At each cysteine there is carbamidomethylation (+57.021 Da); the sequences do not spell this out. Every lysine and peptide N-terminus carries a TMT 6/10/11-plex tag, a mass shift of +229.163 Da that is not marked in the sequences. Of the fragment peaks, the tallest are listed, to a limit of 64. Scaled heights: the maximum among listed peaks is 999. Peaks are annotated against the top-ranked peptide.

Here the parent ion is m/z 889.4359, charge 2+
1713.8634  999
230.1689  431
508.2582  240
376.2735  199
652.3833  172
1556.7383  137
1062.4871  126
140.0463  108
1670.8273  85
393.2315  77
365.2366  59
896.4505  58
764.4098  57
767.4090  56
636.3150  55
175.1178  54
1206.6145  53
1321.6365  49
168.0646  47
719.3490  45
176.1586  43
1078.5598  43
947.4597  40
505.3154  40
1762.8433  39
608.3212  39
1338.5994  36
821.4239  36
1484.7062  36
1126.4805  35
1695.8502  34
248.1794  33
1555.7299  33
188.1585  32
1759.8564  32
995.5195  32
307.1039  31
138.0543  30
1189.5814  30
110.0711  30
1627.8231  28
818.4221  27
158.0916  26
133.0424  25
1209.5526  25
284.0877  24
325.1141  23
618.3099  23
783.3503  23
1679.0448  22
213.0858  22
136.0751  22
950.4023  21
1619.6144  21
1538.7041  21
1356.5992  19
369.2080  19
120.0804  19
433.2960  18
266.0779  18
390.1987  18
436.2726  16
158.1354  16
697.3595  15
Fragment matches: y1 = 376.2735, y2 = 505.3154, y3 = 652.3833, y4 = 767.4090, y5 = 896.4505, y6 = 995.5195, b1 = 393.2315, b2 = 508.2582, b3 = 636.3150, b4 = 783.3503, b7 = 1126.4805, y7-64 = 1078.5598, y8-64 = 1206.6145, y9-64 = 1321.6365, b3-18 = 618.3099, b4-64 = 719.3490, b5-64 = 818.4221, b6-64 = 947.4597, b7-64 = 1062.4871, b8-64 = 1209.5526, b9-64 = 1338.5994, a1 = 365.2366, a3 = 608.3212, imm F = 120.0804, imm Y = 136.0751, intact tag = 230.1689
Putative peptide: YDQM[Oxidation]VEDFEK (confident, 99%)
Formula: C73[13C]8H122N14[15N]2O26S | Monoisotopic mass: 1776.8646 Da | Precursor mass error: -4.1 ppm | Share of listed intensity explained: 47% | Source protein: Uncharacterized protein (NEMVEDRAFT_v1g246748, A7SQE6) | Protein positions: 708-717 | Organism: Nematostella vectensis

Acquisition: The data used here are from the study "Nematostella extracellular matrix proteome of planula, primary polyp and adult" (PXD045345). Organism of origin: Nematostella vectensis. The sample: material: decellularized mesoglea (extracellular matrix). Protease: trypsin. Instrument = Q Exactive.